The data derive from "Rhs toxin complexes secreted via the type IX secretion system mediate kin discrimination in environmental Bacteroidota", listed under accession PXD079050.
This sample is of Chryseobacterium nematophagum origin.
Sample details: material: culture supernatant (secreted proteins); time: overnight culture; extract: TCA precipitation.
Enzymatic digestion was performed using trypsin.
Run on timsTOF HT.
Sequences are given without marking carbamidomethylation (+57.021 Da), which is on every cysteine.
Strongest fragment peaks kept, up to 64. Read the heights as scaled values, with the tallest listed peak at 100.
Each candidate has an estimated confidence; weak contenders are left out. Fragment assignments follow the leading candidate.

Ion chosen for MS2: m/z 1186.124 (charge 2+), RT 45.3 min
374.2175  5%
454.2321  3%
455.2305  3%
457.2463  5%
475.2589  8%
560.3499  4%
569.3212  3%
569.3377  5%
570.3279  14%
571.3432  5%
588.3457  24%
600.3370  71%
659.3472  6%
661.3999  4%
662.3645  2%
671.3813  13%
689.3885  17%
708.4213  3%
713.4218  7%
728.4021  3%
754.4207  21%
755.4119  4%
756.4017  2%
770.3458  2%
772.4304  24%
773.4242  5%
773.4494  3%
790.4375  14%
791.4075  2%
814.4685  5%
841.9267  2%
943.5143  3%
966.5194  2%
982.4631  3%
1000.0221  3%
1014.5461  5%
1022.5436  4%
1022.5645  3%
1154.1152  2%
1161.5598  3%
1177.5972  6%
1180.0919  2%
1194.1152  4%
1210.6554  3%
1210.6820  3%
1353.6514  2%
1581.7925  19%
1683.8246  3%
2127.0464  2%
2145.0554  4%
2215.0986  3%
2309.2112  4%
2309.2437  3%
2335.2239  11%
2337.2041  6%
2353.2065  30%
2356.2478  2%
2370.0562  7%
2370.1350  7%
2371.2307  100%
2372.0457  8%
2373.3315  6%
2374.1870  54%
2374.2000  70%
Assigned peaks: y5 600.3370 | y6 +L 713.4218 | y7 +T 814.4685 | y8 +E 943.5143 | y9 +A 1014.5461 | y11 +PV 1210.6554 | y14 +PNC 1581.7925 | y14++ 791.4075 | y15++ +T 841.9267 | y19 2145.0554 | b3 +IIM[Oxidation] 374.2175 | b4 +T 475.2589 | b5 +L 588.3457 | b6 +T 689.3885 | b7 +T 790.4375 | b10 +PNC 1161.5598 | y19-H2O 2127.0464 | b4-H2O 457.2463 | b5-H2O 570.3279 | b6-H2O 671.3813 | b7-H2O 772.4304 | a5 560.3499 | a6 661.3999 | precursor-CH4SO++ 1154.1152 | precursor-NH3++ 1177.5972 | precursor 2371.2307 | internal PQEV 454.2321
Best match: IIM[Oxidation]TLTTPNCPVAETLPQEVK
How sure: confident, 99%
Modifications: oxidation on M3
Calculated monoisotopic mass: 2370.2175 Da
Bonds covered: 12 of 20
Neutral mass: 2370.233 Da
Order not shown by the fragments: P8-C10, P11-V12, P17-K21